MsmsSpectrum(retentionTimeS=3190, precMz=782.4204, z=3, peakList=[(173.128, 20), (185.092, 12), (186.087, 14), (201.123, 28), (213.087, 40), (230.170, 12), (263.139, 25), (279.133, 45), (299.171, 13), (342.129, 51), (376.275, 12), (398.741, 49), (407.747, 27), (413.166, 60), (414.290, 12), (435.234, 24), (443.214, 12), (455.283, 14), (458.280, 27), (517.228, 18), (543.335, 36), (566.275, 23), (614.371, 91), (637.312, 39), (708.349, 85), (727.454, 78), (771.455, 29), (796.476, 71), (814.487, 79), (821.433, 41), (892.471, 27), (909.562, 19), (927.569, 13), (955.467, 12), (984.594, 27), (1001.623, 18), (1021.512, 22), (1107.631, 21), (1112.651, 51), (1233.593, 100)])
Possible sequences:
  (tmt)-ALEAISLGQPDEAIAAMRPY	99%
Calculated mass: 2344.2300 Da | Precursor mass error: +4.0 ppm | Bond coverage: 16 of 19 | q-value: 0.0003 | Protein match: Tetratricopeptide repeat protein (E8L03_02395, A0ABX6NB79) | Protein's organism: Oceanidesulfovibrio marinus | Precursor neutral mass: 2344.239 Da
What each peak is:
173.128	IS-CO internal
185.092	PD-CO internal
186.087	GQ internal
201.123	IS internal
213.087	PD internal
230.170	whole tag
279.133	y2
299.171	LGQ internal
342.129	PDE internal
413.166	PDEA internal
414.290	b2
435.234	y3
543.335	b3
566.275	y4
614.371	b4
637.312	y5
708.349	y6
727.454	b5
796.476	b6-H2O
814.487	b6
821.433	y7
892.471	y8
909.562	b7-H2O
927.569	b7
984.594	b8
1021.512	y9
1112.651	b9
1233.593	y11

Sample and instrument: The specimen is from Oceanidesulfovibrio marinus. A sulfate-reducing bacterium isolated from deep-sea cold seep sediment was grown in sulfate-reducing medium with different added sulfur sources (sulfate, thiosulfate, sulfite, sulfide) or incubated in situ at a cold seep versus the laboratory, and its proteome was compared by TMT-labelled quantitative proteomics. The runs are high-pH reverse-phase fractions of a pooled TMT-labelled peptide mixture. The sample: run type: fraction series; strain: CS1; material: cells. Protease used: trypsin. Peptides were fragmented with HCD and the spectra were recorded on Q Exactive Plus.